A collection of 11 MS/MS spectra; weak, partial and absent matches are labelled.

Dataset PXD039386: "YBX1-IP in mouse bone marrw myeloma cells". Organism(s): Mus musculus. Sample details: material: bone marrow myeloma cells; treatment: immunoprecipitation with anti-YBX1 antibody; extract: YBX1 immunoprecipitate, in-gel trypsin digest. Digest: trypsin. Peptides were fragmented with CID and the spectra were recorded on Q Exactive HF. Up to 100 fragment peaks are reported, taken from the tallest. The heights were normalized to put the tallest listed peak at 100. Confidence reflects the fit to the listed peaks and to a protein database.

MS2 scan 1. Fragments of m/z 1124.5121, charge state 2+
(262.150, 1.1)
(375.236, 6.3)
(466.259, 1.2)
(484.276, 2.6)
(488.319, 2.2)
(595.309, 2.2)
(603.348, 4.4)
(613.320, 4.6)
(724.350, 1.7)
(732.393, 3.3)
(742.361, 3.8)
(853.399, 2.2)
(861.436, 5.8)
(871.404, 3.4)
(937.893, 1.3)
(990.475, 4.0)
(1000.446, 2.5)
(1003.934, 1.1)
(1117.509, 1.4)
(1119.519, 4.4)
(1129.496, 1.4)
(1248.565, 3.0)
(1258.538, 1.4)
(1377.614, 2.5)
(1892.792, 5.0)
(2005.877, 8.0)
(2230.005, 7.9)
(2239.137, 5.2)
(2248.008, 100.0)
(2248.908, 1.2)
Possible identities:
#1 ELLQEEEEEEEEEDILSR (confidence 0.99)
Modified residues: none
Intensity explained: 91%
Protein match: Prolyl 3-hydroxylase 3 (P3h3, Q8CG70)
Order not fixed by the main ion series: E1-L2, S17-R18
Fragment assignments: y2 = 262.150, y3 = 375.236, y4 = 488.319, y5 = 603.348, y6 = 732.393, y7 = 861.436, y8 = 990.475, y9 = 1119.519, y10 = 1248.565, y11 = 1377.614, y15 = 1892.792, y16 = 2005.877, b4 = 484.276, b5 = 613.320, b6 = 742.361, b7 = 871.404, b8 = 1000.446, b9 = 1129.496, b10 = 1258.538, y15-H2O(2+) = 937.893, b4-H2O = 466.259, b5-H2O = 595.309, b6-H2O = 724.350, b7-H2O = 853.399, p = 2248.008

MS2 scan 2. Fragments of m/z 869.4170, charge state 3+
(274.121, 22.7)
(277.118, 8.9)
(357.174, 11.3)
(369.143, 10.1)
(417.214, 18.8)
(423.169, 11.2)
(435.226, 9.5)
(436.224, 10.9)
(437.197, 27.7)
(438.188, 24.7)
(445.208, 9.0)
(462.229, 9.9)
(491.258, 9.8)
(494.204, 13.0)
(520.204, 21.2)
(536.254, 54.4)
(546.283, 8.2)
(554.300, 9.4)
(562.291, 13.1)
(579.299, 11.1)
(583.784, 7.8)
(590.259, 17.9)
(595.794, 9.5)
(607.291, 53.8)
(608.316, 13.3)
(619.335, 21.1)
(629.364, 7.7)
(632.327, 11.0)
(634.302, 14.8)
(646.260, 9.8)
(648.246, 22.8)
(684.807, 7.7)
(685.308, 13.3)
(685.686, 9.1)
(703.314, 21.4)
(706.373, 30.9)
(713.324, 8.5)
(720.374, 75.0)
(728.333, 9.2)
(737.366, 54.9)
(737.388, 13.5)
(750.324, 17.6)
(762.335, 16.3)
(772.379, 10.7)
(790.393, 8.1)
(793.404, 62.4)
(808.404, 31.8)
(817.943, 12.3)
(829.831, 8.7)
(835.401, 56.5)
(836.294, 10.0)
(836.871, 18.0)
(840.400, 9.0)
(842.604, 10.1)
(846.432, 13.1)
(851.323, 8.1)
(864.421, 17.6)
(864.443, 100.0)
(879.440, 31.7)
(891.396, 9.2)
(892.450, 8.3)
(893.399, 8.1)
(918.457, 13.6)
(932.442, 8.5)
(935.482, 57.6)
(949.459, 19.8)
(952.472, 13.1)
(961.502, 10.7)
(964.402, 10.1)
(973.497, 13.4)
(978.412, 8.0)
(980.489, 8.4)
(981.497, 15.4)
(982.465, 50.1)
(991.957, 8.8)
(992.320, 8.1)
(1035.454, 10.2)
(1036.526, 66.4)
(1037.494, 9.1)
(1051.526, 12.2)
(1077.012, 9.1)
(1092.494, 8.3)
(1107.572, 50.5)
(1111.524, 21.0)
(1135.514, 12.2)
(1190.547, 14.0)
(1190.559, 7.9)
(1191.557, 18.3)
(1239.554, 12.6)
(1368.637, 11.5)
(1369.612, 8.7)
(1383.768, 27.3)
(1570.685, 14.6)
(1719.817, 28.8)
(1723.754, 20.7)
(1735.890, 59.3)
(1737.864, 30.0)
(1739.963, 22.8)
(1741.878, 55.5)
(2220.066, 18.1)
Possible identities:
#1 LC[Carbamidomethyl]YVALDFEQEM[Oxidation]VTAAASSSLER (confidence 0.90)
Modified residues: carbamidomethylation on C2 and oxidation on M12
Intensity explained: 20%
Protein match: Beta-actin-like protein 2 (Actbl2, Q8BFZ3)
Order not fixed by the main ion series: L1-C2, Y3-V4, V13-R23
Fragment assignments: y11(2+) = 546.283, b2 = 274.121, b4 = 536.254, b5 = 607.291, b6 = 720.374, b7 = 835.401, b8 = 982.465, b9 = 1111.524, b10 = 1239.554, b11 = 1368.637, y18-NH3(2+) = 991.957, y20-NH3(2+) = 1077.012, a5 = 579.299

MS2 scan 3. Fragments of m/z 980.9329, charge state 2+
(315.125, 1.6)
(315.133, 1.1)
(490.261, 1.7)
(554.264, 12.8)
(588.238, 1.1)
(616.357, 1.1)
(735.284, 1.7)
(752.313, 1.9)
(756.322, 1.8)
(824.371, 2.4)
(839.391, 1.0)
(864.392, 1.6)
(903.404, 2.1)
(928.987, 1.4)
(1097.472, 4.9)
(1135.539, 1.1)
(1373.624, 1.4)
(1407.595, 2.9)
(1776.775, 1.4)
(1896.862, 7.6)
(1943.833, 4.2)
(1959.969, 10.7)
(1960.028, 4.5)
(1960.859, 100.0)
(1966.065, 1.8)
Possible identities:
#1 NAEC[Carbamidomethyl]IYLGHFSDPM[Oxidation]YK (confidence 0.90)
Modified residues: carbamidomethylation on C4 and oxidation on M14
Intensity explained: 75%
Protein match: Thrombospondin-2 (Thbs2, Q03350)
Order not fixed by the main ion series: N1-E3, C4-I5, Y6-L7, G8-H9, S11-D12, P13-K16
Fragment assignments: y4 = 554.264, y6 = 756.322, y7 = 903.404, y9 = 1097.472, y11 = 1373.624, b3 = 315.133, b5 = 588.238, b7 = 864.392, b12 = 1407.595, y7-CH4SO = 839.391, p = 1960.859

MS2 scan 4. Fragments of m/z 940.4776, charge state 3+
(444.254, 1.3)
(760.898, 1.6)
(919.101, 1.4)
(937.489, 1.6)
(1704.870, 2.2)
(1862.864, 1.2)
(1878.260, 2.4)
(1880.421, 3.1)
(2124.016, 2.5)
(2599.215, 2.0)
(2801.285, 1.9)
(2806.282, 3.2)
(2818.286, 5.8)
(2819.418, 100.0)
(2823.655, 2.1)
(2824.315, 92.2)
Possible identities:
#1 VTRPQELDLTTHQGQPITEEEQAAK (confidence 0.60)
Fragment assignments: b15 = 1704.870, p = 2819.418

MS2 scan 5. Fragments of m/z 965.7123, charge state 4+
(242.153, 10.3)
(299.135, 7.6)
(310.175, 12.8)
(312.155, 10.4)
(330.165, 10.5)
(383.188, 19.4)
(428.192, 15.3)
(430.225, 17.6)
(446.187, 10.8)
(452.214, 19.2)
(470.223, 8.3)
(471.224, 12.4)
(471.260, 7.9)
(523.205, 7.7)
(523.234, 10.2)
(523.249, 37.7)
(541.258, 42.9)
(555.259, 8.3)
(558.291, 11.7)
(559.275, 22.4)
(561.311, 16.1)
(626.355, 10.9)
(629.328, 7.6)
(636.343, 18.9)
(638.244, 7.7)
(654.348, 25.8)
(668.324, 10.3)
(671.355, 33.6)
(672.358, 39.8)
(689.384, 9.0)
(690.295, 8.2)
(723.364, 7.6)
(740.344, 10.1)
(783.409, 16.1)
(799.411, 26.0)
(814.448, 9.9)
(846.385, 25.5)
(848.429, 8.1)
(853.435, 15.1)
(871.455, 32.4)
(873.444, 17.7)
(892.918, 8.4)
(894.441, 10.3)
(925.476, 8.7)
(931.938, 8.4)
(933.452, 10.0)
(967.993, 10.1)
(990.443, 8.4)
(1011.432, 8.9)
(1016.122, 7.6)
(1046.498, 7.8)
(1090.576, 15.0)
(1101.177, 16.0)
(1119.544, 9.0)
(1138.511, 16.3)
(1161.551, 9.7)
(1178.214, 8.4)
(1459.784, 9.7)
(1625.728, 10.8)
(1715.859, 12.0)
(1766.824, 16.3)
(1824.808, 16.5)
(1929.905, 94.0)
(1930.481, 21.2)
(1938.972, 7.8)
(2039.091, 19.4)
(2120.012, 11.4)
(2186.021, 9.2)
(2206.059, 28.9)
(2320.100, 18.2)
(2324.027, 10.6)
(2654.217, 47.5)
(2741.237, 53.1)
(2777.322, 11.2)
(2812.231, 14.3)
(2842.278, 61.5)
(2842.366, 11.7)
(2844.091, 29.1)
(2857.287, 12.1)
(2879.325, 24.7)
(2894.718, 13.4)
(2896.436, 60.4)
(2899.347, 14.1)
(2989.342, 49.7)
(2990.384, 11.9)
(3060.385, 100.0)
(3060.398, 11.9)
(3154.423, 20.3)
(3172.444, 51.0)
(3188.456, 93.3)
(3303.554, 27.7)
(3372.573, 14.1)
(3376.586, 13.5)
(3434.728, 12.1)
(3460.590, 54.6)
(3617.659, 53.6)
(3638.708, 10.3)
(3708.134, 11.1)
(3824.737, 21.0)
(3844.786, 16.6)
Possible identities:
#1 ELSASALQAFTSGNYDAC[Carbamidomethyl]LQHLAC[Carbamidomethyl]LQDINKDDYK (confidence 0.90)
Modified residues: carbamidomethylation on C18 and carbamidomethylation on C24
Intensity explained: 42%
Protein match: CCR4-NOT transcription complex subunit 10 (Cnot10, Q8BH15)
Order not fixed by the main ion series: E1-L2, A4-S5, G13-Y15, D16-A23, C24-N29, K30-D32, Y33-K34
Fragment assignments: y2 = 310.175, y5 = 668.324, y11(3+) = 471.224, y19 = 2320.100, y22 = 2654.217, y23 = 2741.237, y24 = 2842.278, y25 = 2989.342, y26 = 3060.385, y27 = 3188.456, y28(3+) = 1101.177, y29 = 3372.573, y32 = 3617.659, b3 = 330.165, b6 = 559.275, b7 = 672.358, b9 = 871.455, y4-NH3 = 523.205, b3-H2O = 312.155, b4-H2O = 383.188, b5-H2O = 470.223, b6-H2O = 541.258, b7-H2O = 654.348, b9-H2O = 853.435, b28-H2O = 3060.398, b30-NH3 = 3303.554, b32-H2O(2+) = 1766.824, internal-LQ = 242.153, internal-DINK = 471.260

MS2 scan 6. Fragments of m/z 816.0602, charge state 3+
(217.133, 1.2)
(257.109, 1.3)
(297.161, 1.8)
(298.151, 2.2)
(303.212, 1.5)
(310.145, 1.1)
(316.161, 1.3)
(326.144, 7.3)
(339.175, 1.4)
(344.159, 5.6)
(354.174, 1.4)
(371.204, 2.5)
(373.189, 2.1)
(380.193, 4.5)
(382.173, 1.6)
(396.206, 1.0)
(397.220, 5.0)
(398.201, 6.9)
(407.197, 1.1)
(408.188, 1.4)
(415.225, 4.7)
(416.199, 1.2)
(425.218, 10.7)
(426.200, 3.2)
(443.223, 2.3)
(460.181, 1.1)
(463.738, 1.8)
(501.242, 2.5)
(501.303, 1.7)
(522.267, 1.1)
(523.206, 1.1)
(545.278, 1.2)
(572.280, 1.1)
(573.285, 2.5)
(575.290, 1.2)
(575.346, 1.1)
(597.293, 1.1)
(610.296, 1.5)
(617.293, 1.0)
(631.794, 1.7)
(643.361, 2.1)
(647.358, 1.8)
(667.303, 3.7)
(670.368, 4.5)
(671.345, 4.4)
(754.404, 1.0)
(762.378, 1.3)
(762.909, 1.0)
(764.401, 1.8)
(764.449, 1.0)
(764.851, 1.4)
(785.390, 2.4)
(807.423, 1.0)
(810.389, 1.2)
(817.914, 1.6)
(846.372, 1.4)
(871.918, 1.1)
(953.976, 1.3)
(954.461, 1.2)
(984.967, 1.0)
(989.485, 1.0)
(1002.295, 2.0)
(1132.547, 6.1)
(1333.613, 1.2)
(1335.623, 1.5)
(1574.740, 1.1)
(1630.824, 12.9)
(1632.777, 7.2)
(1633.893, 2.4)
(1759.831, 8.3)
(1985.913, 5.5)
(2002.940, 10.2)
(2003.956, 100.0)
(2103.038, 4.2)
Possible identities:
#1 AGNTVPFGAGAAVGGSGGGGGGGSEDVKR (confidence 0.90)
Modified residues: none
Intensity explained: 58%
Protein match: Insulin receptor substrate 1 (Irs1, P35569)
Order not fixed by the main ion series: A1-T4, P6-F7, G8-G10, A11-V13, G17-V27, K28-R29
Fragment assignments: y2 = 303.212, y13 = 1132.547, y14(2+) = 610.296, y16 = 1333.613, y16(2+) = 667.303, y19 = 1574.740, y22 = 1759.831, y24 = 2003.956, y25 = 2103.038, b4 = 344.159, b5 = 443.223, y11-NH3(2+) = 501.242, y22-NH3(2+) = 871.918, y24-H2O = 1985.913, b4-H2O = 326.144, b5-H2O = 425.218, b5-NH3 = 426.200, b6-H2O = 522.267, a4 = 316.161, p-NH3(3+) = 810.389, internal-PFGA = 373.189

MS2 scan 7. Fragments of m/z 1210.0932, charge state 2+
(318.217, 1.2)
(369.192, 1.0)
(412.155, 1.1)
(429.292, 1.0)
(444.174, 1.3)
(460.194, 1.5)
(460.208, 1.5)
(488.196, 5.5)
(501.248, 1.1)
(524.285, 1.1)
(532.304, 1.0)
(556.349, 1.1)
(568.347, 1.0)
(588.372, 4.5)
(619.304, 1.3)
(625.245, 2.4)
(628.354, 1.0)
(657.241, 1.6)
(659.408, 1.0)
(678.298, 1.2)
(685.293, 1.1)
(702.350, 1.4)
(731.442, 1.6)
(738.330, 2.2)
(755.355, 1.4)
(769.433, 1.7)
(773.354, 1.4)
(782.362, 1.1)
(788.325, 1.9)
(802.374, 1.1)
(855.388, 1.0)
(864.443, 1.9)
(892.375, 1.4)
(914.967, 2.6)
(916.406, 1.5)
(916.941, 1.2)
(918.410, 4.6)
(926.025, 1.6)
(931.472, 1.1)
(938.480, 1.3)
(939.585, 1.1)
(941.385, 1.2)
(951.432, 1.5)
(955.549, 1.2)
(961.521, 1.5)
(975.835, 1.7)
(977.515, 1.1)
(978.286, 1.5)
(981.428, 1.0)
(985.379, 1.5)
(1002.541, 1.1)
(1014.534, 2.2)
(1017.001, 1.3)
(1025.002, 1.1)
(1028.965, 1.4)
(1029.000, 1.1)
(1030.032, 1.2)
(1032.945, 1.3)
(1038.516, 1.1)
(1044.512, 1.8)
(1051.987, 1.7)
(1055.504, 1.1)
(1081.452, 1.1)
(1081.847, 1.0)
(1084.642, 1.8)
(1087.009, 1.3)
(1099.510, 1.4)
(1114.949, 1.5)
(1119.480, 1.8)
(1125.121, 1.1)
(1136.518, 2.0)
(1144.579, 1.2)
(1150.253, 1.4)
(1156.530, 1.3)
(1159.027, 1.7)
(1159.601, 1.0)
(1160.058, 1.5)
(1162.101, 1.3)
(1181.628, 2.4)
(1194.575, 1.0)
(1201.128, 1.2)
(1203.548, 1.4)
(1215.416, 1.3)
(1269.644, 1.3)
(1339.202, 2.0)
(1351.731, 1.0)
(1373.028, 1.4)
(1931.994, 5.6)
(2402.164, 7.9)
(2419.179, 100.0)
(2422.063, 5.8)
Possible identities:
#1 VC[Carbamidomethyl]NNPGLYSNPELC[Carbamidomethyl]AAASLALGK (confidence 0.90)
Modified residues: carbamidomethylation on C2 and carbamidomethylation on C14
Intensity explained: 54%
Protein match: Condensin complex subunit 1 (Ncapd2, Q8K2Z4)
Order not fixed by the main ion series: V1-N4, P5-L7, S9-N10, P11-L13, C14-A16, S18-K23
Fragment assignments: y6 = 588.372, y7 = 659.408, y10 = 961.521, y19 = 1931.994, b4 = 488.196, b7 = 755.355, b8 = 918.410, b10 = 1119.480, y20-H2O(2+) = 1014.534, b6-NH3 = 625.245, b7-NH3 = 738.330, a4 = 460.194, p = 2419.179

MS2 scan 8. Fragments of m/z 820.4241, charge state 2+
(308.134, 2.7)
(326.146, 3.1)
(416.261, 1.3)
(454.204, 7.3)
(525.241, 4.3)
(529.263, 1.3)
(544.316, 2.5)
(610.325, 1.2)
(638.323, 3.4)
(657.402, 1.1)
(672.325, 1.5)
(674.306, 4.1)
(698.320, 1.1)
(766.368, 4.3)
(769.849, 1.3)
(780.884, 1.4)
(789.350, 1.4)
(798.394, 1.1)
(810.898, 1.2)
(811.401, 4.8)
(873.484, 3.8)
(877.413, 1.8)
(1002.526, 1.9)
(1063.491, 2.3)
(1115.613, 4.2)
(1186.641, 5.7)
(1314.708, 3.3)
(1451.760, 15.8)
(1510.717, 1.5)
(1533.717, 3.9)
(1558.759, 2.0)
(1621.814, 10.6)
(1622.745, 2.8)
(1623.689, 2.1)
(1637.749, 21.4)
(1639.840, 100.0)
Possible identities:
#1 TSHQALESELQQLR (confidence 0.99)
Modified residues: none
Intensity explained: 69%
Protein match: Pre-B-cell leukemia transcription factor-interacting protein 1 (Pbxip1, Q3TVI8)
Order not fixed by the main ion series: T1-S2, S8-E9, Q12-R14
Fragment assignments: y3 = 416.261, y4 = 544.316, y5 = 657.402, y7 = 873.484, y8 = 1002.526, y9 = 1115.613, y10 = 1186.641, y11 = 1314.708, y12 = 1451.760, b3 = 326.146, b4 = 454.204, b5 = 525.241, b6 = 638.323, b3-H2O = 308.134, p = 1639.840

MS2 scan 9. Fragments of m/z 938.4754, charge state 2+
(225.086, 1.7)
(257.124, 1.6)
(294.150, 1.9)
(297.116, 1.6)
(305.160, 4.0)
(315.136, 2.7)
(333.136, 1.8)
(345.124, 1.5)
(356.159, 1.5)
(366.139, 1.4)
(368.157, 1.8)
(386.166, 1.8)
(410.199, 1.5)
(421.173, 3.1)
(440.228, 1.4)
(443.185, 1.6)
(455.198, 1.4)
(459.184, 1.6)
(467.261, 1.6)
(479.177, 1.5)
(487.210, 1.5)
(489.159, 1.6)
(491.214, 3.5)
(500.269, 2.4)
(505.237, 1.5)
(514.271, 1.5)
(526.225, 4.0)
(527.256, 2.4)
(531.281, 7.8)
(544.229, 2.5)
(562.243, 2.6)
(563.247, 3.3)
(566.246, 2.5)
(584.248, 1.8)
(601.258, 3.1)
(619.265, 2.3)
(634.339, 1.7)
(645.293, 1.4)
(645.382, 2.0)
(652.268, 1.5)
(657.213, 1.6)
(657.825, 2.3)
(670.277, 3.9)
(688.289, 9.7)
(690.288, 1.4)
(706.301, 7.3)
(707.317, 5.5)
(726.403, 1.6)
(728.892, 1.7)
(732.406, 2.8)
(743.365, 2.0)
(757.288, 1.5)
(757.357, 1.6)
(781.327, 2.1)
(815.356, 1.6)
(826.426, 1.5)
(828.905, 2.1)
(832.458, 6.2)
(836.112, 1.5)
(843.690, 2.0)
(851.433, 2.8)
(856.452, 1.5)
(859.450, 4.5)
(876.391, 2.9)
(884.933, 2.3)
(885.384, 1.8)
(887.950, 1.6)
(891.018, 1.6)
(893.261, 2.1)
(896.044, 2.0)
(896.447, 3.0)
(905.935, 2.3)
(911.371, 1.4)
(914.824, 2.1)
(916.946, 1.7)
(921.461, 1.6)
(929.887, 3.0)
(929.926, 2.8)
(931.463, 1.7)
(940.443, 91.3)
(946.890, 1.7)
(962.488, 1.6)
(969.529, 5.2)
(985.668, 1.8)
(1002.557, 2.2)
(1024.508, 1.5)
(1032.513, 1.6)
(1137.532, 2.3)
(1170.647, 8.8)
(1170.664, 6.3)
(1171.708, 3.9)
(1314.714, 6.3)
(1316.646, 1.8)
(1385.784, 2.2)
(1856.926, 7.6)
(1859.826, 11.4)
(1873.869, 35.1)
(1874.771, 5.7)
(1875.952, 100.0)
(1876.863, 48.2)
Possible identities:
#1 SASSSAAGSPAGLTSLQQQK (confidence 0.90)
Modified residues: none
Intensity explained: 33%
Protein match: Vacuolar protein sorting-associated protein 37A (Vps37a, Q8CHS8)
Order not fixed by the main ion series: S1-A2, P10-A11, G12-L13, T14-L16, Q17-K20
Fragment assignments: y4 = 531.281, y7 = 832.458, y9 = 1002.557, y11 = 1170.647, y13 = 1314.714, y15(2+) = 728.892, y18(2+) = 859.450, b4 = 333.136, b6 = 491.214, b7 = 562.243, b8 = 619.265, b9 = 706.301, y4-NH3 = 514.271, b4-H2O = 315.136, b7-H2O = 544.229, b8-H2O = 601.258, b9-H2O = 688.289, p = 1875.952

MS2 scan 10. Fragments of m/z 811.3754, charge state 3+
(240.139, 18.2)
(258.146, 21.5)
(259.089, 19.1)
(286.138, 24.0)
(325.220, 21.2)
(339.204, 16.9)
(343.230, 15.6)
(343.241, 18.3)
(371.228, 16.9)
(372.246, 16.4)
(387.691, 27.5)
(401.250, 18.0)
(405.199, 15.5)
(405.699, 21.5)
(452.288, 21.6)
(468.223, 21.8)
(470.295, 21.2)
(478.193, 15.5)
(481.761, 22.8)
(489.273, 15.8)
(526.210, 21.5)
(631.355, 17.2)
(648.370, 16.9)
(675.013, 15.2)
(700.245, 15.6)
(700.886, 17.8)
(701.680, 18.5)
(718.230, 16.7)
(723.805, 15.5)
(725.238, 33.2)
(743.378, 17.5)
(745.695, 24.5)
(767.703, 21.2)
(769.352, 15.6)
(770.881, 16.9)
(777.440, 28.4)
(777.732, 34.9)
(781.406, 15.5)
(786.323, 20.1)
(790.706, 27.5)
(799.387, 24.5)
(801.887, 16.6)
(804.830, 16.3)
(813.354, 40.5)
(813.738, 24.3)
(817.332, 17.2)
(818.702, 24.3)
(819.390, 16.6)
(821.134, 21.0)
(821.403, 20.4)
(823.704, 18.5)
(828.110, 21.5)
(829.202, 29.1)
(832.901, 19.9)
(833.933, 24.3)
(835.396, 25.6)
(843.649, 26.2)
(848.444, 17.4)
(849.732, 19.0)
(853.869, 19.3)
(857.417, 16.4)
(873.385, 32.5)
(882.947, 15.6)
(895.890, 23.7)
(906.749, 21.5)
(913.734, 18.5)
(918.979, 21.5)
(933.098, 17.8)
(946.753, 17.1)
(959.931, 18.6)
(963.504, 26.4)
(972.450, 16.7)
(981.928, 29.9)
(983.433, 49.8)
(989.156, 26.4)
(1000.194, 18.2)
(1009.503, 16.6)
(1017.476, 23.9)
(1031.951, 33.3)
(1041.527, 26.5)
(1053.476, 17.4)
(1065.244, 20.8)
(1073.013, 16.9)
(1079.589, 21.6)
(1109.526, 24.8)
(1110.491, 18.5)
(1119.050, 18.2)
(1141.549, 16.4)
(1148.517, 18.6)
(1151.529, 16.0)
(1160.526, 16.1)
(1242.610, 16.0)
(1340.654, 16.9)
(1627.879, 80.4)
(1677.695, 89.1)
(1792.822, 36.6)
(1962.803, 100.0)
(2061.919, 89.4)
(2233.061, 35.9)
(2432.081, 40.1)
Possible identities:
#1 IGSIVGEVC[Carbamidomethyl]ATDLDEPDTM[Oxidation]HTR (confidence 0.90)
Modified residues: carbamidomethylation on C9 and oxidation on M19
Intensity explained: 19%
Protein match: Desmocollin-2 (Dsc2, P55292)
Order not fixed by the main ion series: I1-S3, G6-V8, C9-A10, T11-E15, P16-R22
Fragment assignments: y7 = 873.385, y12(2+) = 723.805, y14 = 1677.695, y17 = 1962.803, y17(2+) = 981.928, y18 = 2061.919, b3 = 258.146, b4 = 371.228, b5 = 470.295, b3-H2O = 240.139, b5-H2O = 452.288

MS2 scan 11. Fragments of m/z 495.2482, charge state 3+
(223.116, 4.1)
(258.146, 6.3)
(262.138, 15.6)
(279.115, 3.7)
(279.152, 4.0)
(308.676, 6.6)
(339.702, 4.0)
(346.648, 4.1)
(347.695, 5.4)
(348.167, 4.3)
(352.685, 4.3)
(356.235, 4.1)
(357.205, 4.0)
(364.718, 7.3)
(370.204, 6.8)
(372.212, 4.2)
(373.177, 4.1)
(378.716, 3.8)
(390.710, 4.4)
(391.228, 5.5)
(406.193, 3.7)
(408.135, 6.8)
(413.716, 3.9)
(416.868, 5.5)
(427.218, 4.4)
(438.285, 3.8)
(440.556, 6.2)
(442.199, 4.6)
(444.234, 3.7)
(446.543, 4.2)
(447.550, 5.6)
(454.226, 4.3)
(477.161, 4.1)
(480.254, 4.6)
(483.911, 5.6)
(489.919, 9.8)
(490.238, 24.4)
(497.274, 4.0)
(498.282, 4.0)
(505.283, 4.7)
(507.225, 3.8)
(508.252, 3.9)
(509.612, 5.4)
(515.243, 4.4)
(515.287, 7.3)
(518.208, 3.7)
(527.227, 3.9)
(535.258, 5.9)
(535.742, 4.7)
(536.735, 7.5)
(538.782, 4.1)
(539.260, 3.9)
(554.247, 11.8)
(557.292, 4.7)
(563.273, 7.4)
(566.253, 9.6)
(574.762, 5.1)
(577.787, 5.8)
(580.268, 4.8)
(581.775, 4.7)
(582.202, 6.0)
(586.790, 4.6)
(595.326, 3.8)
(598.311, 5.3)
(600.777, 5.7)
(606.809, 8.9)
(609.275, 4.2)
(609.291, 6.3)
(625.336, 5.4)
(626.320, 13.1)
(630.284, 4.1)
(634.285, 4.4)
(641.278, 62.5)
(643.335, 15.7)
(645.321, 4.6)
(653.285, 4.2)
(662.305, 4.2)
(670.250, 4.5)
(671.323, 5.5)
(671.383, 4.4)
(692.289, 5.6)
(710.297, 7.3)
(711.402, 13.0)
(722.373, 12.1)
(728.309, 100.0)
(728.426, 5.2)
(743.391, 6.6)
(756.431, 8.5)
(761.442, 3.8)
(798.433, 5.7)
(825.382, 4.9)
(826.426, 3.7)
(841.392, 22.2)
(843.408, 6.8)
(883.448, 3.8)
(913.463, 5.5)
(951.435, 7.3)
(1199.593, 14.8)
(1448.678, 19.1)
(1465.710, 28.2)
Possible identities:
#1 KKEEQLSSYEDK (confidence 0.99)
Modified residues: none
Intensity explained: 41%
Protein match: DNA repair protein RAD50 (Rad50, P70388)
Order not fixed by the main ion series: K1-E4, Y9-E10, D11-K12
Fragment assignments: y2 = 262.138, y4 = 554.247, y5 = 641.278, y6 = 728.309, y7 = 841.392, b4 = 515.287, b4(2+) = 258.146, b5 = 643.335, b6 = 756.431, b6(2+) = 378.716, y3-H2O = 373.177, y6-H2O = 710.297, y8-H2O = 951.435, b4-H2O = 497.274, b5-H2O = 625.336, b5-NH3 = 626.320, b6-NH3(2+) = 370.204, b7-NH3 = 826.426, b7-NH3(2+) = 413.716, b8-NH3 = 913.463, a6 = 728.426, internal-KEEQ = 515.243